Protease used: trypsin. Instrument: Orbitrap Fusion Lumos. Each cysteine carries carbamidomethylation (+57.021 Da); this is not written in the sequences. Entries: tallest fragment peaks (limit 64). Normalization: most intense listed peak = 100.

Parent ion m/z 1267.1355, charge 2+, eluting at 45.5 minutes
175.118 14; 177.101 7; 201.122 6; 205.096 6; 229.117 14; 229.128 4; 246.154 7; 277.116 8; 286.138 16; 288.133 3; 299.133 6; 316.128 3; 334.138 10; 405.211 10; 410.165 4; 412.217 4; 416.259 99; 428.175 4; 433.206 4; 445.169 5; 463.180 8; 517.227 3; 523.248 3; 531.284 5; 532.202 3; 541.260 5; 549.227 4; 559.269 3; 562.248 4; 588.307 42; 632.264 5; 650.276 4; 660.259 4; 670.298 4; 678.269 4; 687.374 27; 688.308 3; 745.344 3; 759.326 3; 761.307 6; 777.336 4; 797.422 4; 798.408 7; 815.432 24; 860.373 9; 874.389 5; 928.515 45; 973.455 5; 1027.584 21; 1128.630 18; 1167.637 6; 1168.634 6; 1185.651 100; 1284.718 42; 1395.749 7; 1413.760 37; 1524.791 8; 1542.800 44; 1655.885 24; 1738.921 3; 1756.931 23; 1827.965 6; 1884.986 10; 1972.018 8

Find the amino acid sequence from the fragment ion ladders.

Precursor m/z 1267.1355 at 2+ works out to 2532.256 Da neutral mass.

y ladder, starting at 19.018 for water plus a proton, read from the C-terminus:
y1 175.118: +156.100 = R
y2 246.154: +71.036 = A
y4 416.259: +170.105 = possibly A + V, or G + L/I
y5 531.284: +115.025 = D
y6 588.307: +57.023 = G
y7 687.374: +99.067 = V
y8 815.432: +128.058 = Q
y9 928.515: +113.083 = L/I
y10 1027.584: +99.069 = V
y11 1128.630: +101.046 = T
y12 1185.651: +57.021 = G
y13 1284.718: +99.067 = V
y14 1413.760: +129.042 = E
y15 1542.800: +129.040 = E
y16 1655.885: +113.085 = L/I
y17 1756.931: +101.046 = T
y18 1827.965: +71.034 = A
y19 1884.986: +57.021 = G
y20 1972.018: +87.032 = S
Whole peptide (MH+) minus the last y ion: 561.25 = residues not identified by this step

From a start of one proton (1.007), the b ions read from the N-terminal end:
b2 229.117: +228.110 = possibly D + L/I, or E + V, or M + P
b3 286.138: +57.021 = G
b4 433.206: +147.068 = F
b5 562.248: +129.042 = E
b(n) 777.336: +215.088 = possibly N + T, or Q + S

Partial sequence: <gap 228.110>GFESGATLEEVGTVLQVGD<gap 170.105>AR. L stands for leucine or isoleucine, which have the same mass.

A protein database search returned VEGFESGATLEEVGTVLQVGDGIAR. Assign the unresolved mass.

228.110 Da is VE, whose residues add up to 228.111.
170.105 Da is GI, whose residues add up to 170.106.
Its calculated mass is 2532.271 Da, and the precursor gives 2532.256.

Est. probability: 99%
Fragment assignments: 175.118 -> y1; 177.101 -> internal-GF-CO; 201.122 -> a2; 205.096 -> internal-GF; 229.117 -> b2; 229.128 -> y2-NH3; 246.154 -> y2; 277.116 -> internal-FE; 286.138 -> b3; 316.128 -> internal-EGF-H2O; 334.138 -> internal-EGF; 405.211 -> a4; 416.259 -> y4; 433.206 -> b4; 463.180 -> internal-EGFE; 531.284 -> y5; 562.248 -> b5; 588.307 -> y6; 687.374 -> y7; 759.326 -> b8-H2O; 777.336 -> b8; 797.422 -> y8-H2O; 798.408 -> y8-NH3; 815.432 -> y8; 860.373 -> b9-H2O; 928.515 -> y9; 973.455 -> b10-H2O; 1027.584 -> y10; 1128.630 -> y11; 1167.637 -> y12-H2O; 1168.634 -> y12-NH3; 1185.651 -> y12; 1284.718 -> y13; 1395.749 -> y14-H2O; 1413.760 -> y14; 1524.791 -> y15-H2O; 1542.800 -> y15; 1655.885 -> y16; 1738.921 -> y17-H2O; 1756.931 -> y17; 1827.965 -> y18; 1884.986 -> y19; 1972.018 -> y20